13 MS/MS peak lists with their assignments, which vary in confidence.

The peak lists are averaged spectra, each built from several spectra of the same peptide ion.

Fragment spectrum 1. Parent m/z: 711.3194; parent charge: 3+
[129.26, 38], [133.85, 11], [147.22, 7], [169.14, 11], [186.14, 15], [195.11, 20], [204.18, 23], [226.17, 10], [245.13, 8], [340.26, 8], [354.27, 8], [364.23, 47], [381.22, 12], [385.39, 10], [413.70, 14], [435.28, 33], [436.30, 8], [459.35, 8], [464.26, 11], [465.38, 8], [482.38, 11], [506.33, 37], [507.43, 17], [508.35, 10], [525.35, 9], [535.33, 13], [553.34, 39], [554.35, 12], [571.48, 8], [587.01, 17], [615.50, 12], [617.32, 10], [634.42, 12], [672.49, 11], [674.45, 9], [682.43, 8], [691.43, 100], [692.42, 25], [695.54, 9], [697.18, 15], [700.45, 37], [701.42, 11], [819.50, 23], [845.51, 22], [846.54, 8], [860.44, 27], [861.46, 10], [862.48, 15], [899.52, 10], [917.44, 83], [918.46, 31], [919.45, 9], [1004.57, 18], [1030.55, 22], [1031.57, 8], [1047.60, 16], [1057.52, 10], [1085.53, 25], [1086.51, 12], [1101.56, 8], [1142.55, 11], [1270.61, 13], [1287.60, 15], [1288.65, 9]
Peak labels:
mz,ion
147.22,y1 +K
204.18,y2 +G
364.23,y3 +C[Carbamidomethyl]
435.28,y4 +A
506.33,y5 +A
692.42,y7 +GQ[Deamidated]
862.48,y8 +K[Acetyl]
1047.60,y10 +GQ
195.11,b2 +HG
381.22,b3 +W
482.38,b4 +T
553.34,b5 +A
700.45,b6 +F
860.44,b7 +C[Carbamidomethyl]
917.44,b8 +G
459.35,b8^2+
1085.53,b10 +PA
1142.55,b11 +G
1270.61,b12 +Q
129.26,y1-18
186.14,y2-18
617.32,y6-18
674.45,y7-18
1030.55,y10-17
1101.56,y11-17
464.26,b4-18
535.33,b5-18
682.43,b6-18
899.52,b8-18
525.35,a5
436.30,y4 13C
507.43,y5 13C
554.35,b5 13C
701.42,b6 13C
861.46,b7 13C
918.46,b8 13C
1031.57,y10-17 13C
1086.51,b10 13C
Likeliest peptide: HGWTAFC[Carbamidomethyl]GPAGQK[Acetyl]GQ[Deamidated]AAC[Carbamidomethyl]GK, medium; alternatively HGWTAFC[Carbamidomethyl]GPAGQ[Deamidated]K[Acetyl]GQAAC[Carbamidomethyl]GK, very low

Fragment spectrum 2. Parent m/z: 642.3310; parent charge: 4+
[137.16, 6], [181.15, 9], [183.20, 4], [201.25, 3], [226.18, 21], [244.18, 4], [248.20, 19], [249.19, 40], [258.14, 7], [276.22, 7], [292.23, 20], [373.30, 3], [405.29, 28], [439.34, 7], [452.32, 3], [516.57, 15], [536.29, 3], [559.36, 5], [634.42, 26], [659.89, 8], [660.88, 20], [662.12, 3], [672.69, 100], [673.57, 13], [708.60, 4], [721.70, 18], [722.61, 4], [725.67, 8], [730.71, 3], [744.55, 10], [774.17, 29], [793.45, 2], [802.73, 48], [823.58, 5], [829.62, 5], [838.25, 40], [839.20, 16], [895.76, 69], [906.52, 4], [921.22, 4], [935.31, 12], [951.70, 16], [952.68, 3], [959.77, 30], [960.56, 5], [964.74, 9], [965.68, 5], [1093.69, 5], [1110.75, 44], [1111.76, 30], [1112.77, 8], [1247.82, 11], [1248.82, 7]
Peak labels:
mz,ion
744.55,y6
1110.75,y9 +PIR
1247.82,y10 +H
659.89,y11^2+ +A
725.67,y12^2+ +M
774.17,y13^2+ +P
516.57,y13^3+
802.73,y14^2+ +G
838.25,y15^2+ +A
895.76,y16^2+ +D
959.77,y17^2+ +Q
672.69,y18^3+ +P
721.70,y19^3+ +F
405.29,b3 +IYQ
1093.69,y9-17
951.70,b17-18^2+
249.19,a2
1111.76,y9 13C
Likeliest peptide: IYQFPQDAGPMAHPIRPHSYIK, high
Modifications: none; Bonds covered: 12 of 21

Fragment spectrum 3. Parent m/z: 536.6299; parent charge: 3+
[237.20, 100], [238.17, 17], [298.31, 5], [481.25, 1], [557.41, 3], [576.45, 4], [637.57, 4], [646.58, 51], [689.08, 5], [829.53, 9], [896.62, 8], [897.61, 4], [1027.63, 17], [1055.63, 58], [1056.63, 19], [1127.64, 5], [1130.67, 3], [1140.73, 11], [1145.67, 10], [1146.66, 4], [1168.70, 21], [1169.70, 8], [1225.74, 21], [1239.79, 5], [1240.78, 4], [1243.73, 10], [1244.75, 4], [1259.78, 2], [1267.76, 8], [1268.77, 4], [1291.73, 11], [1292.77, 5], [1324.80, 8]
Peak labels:
mz,ion
1145.67,y10
237.20,b2 +HV
1291.73,b11
646.58,b11^2+
557.41,y5-18
1127.64,y10-18
637.57,b11-18^2+
1146.66,y10 13C
1292.77,b11 13C
Likeliest peptide: HVLLAIRN[Deamidated]DEELGK, fairly high
Modifications: deamidation on N8; Bonds covered: 3 of 13

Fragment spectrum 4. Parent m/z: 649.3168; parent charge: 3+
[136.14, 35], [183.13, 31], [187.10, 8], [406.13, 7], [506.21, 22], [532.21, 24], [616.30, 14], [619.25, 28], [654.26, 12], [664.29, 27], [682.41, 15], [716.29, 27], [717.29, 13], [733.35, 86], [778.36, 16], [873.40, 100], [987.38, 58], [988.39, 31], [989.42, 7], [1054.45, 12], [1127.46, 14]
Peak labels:
mz,ion
532.21,y4
873.40,y7 +PIM
987.38,y8 +N
664.29,y11^2+ +NPE
506.21,b4
619.25,b5 +I
733.35,b6 +N
716.29,b6-17
717.29,b6-17 13C
988.39,y8 13C
Likeliest peptide: KTM[Oxidation]EINPENPIMDELR, fairly high
Modifications: oxidation on M3; Bonds covered: 6 of 15

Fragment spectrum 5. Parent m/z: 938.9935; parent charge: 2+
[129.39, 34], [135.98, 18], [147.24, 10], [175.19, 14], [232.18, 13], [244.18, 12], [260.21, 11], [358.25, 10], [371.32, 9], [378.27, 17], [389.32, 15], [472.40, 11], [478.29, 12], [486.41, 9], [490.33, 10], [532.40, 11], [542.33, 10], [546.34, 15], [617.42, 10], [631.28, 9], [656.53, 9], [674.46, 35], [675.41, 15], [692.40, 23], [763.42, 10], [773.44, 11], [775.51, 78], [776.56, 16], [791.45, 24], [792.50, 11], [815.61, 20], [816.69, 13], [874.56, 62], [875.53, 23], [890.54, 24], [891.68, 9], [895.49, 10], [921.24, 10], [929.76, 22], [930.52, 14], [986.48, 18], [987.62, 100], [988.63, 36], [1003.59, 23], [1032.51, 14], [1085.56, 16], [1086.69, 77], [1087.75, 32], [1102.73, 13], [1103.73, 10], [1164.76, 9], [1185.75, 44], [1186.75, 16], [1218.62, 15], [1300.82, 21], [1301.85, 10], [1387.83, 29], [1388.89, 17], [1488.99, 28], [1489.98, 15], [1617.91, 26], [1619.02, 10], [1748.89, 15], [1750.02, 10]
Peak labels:
mz,ion
175.19,y1 +R
546.34,y6
617.42,y7 +A
674.46,y8 +G
775.51,y9 +T
874.56,y10 +V
987.62,y11 +L
1086.69,y12 +V
1185.75,y13 +V
1300.82,y14 +D
1387.83,y15 +S
1488.99,y16 +T
1617.91,y17 +E
1748.89,y18 +M
260.21,b2 +KM
389.32,b3 +E
490.33,b4 +T
692.40,b6 +SD
791.45,b7 +V
890.54,b8 +V
1003.59,b9 +L
1102.73,b10 +V
472.40,b4-18
773.44,b7-18
986.48,b9-17
1085.56,b10-17
763.42,a7
232.18,y2 or a2
371.32,y4-17 or b3-18
776.56,y9 13C
792.50,b7 13C
875.53,y10 13C
891.68,b8 13C
988.63,y11 13C
1087.75,y12 13C
1103.73,b10 13C
1186.75,y13 13C
1301.85,y14 13C
1388.89,y15 13C
1489.98,y16 13C
1619.02,y17 13C
1750.02,y18 13C
Likeliest peptide: KMETSDVVLVTGATGGVGR, high
Modifications: none; Bonds covered: 14 of 18

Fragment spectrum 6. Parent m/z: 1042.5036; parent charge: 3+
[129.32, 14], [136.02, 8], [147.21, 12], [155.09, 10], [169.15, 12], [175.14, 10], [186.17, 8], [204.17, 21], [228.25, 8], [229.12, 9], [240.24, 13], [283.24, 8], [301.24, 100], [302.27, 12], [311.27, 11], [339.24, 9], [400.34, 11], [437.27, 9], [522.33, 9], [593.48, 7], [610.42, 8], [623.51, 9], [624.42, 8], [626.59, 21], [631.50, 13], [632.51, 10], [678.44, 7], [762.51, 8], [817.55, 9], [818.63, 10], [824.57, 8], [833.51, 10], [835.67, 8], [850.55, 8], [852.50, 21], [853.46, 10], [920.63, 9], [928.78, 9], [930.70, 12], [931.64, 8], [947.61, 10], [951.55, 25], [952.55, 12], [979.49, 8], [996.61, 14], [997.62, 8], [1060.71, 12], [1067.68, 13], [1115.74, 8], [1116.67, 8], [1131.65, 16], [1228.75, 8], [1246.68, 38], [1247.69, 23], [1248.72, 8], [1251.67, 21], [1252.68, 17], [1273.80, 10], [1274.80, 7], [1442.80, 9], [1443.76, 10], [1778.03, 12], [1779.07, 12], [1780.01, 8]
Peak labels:
mz,ion
147.21,y1 +K
204.17,y2 +G
301.24,y3 +P
400.34,y4 +V
762.51,y7 +TNF
833.51,y8 +A
996.61,y9 +Y
1067.68,y10 +A
155.09,b2 +GP
947.61,b9
1060.71,b10 +L
1131.65,b11 +A
1246.68,b12 +D
1442.80,b14 +PV
186.17,y2-18
283.24,y3-18
979.49,y9-17
678.44,b7-17
1228.75,b12-18
240.24,a3
1251.67,y23^2+ or y11-18
136.02,imm(Y)
997.62,y9 13C
1247.69,b12 13C
1443.76,b14 13C
Likeliest peptide: GPLENLADHLADPVNNN[Deamidated]AW[Oxidation]AYATNFVPGK, very low; alternatively GPLENLADHIADPVNNN[Deamidated]AW[Oxidation]AYATNFVPGK, very low; alternatively GPLENLADHLADPVNN[Deamidated]NAW[Oxidation]AYATNFVPGK, very low; alternatively GPLENLADHLADPVN[Deamidated]NNAW[Oxidation]AYATNFVPGK, very low

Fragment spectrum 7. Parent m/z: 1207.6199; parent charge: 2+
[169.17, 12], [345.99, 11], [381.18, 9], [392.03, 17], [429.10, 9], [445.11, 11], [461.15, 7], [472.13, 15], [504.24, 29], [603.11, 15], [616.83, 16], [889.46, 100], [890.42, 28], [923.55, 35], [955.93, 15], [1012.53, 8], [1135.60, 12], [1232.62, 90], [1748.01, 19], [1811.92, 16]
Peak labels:
mz,ion
923.55,y8
1135.60,y10 +PD
1232.62,y11 +P
616.83,y11^2+
1811.92,y16
955.93,y17^2+ +V
1012.53,y18^2+ +I
504.24,b4
Likeliest peptide: FGWIVPAYTM[Oxidation]PPDAQHVTVLR, fairly high
Modifications: oxidation on M10; Bonds covered: 6 of 20

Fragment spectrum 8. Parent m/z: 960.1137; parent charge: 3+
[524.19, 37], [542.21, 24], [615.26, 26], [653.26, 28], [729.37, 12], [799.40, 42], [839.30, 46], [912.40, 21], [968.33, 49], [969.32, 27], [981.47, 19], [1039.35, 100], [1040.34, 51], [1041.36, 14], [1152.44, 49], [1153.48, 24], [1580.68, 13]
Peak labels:
mz,ion
524.19,y4
653.26,y5 +E
839.30,y7 +AD
968.33,y8 +E
1039.35,y9 +A
1152.44,y10 +L
542.21,b5
799.40,b8 +DAA
912.40,b9 +I
981.47,b10-18
1580.68,y14 or b15-18
969.32,y8 13C
1040.34,y9 13C
1153.48,y10 13C
Likeliest peptide: IEDAIDAAISWLDANQLAEADEFDDK, fairly high
Modifications: none; Bonds covered: 9 of 25

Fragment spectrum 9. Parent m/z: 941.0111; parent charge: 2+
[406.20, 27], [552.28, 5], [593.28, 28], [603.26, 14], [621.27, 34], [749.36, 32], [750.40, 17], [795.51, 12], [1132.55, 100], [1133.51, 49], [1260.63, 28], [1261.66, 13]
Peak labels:
mz,ion
406.20,y4
1132.55,y11
1260.63,y12 +K
795.51,y15^2+ +TEV
621.27,b5
749.36,b6 +K
603.26,b5-18
593.28,a5
1133.51,y11 13C
1261.66,y12 13C
Likeliest peptide: KYTEVKPALTNMVSATK, fairly high
Modifications: none; Bonds covered: 4 of 16

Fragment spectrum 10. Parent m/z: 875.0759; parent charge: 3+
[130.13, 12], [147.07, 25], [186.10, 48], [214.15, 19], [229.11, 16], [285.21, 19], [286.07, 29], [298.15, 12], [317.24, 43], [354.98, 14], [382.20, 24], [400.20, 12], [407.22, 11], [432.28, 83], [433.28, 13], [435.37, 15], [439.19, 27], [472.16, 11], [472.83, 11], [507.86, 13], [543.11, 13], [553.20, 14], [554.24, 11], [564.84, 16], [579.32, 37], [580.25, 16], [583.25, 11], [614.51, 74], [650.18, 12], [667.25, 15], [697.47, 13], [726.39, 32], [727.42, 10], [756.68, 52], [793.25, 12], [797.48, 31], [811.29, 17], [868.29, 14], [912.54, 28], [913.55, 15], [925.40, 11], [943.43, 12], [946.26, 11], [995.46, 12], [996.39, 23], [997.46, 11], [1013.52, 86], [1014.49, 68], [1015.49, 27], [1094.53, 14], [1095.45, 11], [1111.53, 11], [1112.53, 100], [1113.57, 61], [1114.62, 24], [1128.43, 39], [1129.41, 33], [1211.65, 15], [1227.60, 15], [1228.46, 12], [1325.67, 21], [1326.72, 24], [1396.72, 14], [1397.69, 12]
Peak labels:
mz,ion
147.07,y1 +K
317.24,y3 +GI
432.28,y4 +N[Deamidated]
579.32,y5 +F
726.39,y6 +F
797.48,y7 +A
912.54,y8 +D
1013.52,y9 +T
1112.53,y10 +V
1211.65,y11 +V
1325.67,y12 +N
1396.72,y13 +A
229.11,b4
286.07,b5 +G
400.20,b7 +GG
943.43,b16
472.16,b16^2+
507.86,b17^2+ +A
1128.43,b18 +N
564.84,b18^2+
1227.60,b19 +V
614.51,b19^2+
756.68,b22^2+ +ANV
130.13,y1-17
995.46,y9-18
1094.53,y10-18
382.20,b7-18
439.19,b8-18
553.20,b10-18
667.25,b12-18
811.29,b14-18
868.29,b15-18
925.40,b16-18
996.39,b17-18 or y9-17
433.28,y4 13C
580.25,y5 13C
727.42,y6 13C
913.55,y8 13C
1014.49,y9 13C
1095.45,y10-18 13C
1113.57,y10 13C
1129.41,b18 13C
1228.46,b19 13C
1397.69,y13 13C
Likeliest peptide: GGGGGGGGGGGGGSGGANVANVVTDAFFN[Deamidated]GIK, high
Modifications: deamidation on N29; Bonds covered: 18 of 31

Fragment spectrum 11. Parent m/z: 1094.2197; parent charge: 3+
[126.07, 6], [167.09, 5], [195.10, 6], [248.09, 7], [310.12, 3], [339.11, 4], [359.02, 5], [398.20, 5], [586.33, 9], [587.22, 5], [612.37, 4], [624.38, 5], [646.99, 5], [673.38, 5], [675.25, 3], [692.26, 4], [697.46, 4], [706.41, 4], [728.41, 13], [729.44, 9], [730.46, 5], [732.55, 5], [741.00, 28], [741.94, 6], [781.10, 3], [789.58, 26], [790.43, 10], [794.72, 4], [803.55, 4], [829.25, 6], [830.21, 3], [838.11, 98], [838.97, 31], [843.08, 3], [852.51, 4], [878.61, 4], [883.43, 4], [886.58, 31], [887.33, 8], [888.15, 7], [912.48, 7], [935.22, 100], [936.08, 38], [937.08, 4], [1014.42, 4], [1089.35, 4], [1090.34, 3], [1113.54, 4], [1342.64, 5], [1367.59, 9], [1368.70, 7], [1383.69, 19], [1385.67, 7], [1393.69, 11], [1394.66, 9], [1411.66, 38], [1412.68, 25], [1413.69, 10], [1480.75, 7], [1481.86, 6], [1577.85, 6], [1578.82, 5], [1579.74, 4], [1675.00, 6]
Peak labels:
mz,ion
248.09,y2 +TK
586.33,y5 +PLQ
673.38,y6 +S
1383.69,y12
692.26,y12^2+
1480.75,y13 +P
741.00,y13^2+
1577.85,y14 +P
789.58,y14^2+
1675.00,y15 +P
838.11,y15^2+
886.58,y16^2+ +P
935.22,y17^2+ +P
1393.69,y26^2+
398.20,b3 +IQR
624.38,b5 +PE
852.51,b16^2+
883.43,a8
1481.86,y13 13C
1578.82,y14 13C
Likeliest peptide: IQRPEASEPSQ[Deamidated]STPPPPPPQQQQTSPLQTK, low; alternatively IQ[Deamidated]RPEASEPSQSTPPPPPPQQQQTSPLQTK, very low

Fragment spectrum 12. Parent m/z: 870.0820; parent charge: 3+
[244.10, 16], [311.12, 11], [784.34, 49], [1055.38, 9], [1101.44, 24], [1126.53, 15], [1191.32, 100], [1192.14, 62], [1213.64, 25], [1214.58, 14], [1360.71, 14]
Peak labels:
mz,ion
784.34,y6
1101.44,y9 +TTN[Deamidated]
1191.32,y20^2+
244.10,y2-18
Likeliest peptide: IIIDSNNNPEHFLTTN[Deamidated]PFYDSR, very low; alternatively IIIDSNN[Deamidated]NPEHFLTTNPFYDSR, very low; alternatively IIIDSNNN[Deamidated]PEHFLTTNPFYDSR, very low; alternatively IIIDSN[Deamidated]NNPEHFLTTNPFYDSR, very low

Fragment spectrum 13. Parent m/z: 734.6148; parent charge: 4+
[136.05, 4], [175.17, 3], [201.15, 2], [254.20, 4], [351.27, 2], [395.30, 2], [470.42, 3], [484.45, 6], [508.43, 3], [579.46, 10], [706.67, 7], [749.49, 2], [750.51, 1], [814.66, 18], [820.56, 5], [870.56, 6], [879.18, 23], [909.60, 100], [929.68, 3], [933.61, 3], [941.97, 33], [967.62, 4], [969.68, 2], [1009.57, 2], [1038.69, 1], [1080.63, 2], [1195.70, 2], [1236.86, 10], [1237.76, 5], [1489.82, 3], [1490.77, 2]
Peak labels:
mz,ion
175.17,y1 +R
395.30,y3 +YG
508.43,y4 +I
579.46,y5 +A
1009.57,y9
814.66,y14^2+
879.18,y15^2+ +E
1236.86,y22^2+
909.60,y24^3+ +PR
933.61,b9
1080.63,b10 +F
136.05,imm(Y)
Likeliest peptide: IPPRPPGFAFVEFEDARDAEDAIYGR, fairly high
Modifications: none; Bonds covered: 11 of 25

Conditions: This sample is of Zea mays origin. Fragmentation was carried out by HCD. The fragment scans are low resolution (about ±0.5 m/z).